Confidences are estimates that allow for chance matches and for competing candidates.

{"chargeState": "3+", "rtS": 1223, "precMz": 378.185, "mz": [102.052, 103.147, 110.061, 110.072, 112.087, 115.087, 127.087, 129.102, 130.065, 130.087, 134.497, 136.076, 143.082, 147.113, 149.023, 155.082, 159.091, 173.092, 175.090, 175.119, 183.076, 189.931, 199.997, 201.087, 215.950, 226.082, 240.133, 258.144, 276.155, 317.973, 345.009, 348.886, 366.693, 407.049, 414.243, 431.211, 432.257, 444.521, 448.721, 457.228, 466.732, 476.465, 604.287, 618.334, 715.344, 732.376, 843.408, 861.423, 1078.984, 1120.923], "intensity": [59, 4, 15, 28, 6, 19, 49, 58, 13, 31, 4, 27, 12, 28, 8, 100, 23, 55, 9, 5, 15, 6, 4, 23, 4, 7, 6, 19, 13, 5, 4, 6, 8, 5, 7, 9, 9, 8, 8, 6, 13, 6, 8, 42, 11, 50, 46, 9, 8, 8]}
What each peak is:
y1-H2O: 129.102
a2: 173.092
y5: 732.376
y6-H2O: 843.408
y4: 618.334
y1-NH3: 130.087
y1: 147.113
W immonium: 159.091
b2: 201.087
y2-H2O: 258.144
internal-AA-CO: 115.087
b2-H2O: 183.076
y7++: 466.732
y2: 276.155
internal-AA: 143.082
y6++: 431.211
y3: 432.257
y6: 861.423
y5++: 366.693
y3-H2O: 414.243
R-NH3 immonium: 112.087
internal-NWR: 457.228
Best match: EAAENWREK
Confidence in the match: secure
Chemical formula: C48H73N15O17
Theoretical neutral mass: 1131.5309 Da
Residues the ladder does not order: E1-A2

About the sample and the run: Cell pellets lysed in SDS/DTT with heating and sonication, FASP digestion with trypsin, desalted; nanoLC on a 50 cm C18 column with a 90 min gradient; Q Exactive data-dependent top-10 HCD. Experimental condition: material: cell pellet. Digestion enzyme: trypsin. Recorded on Q Exactive.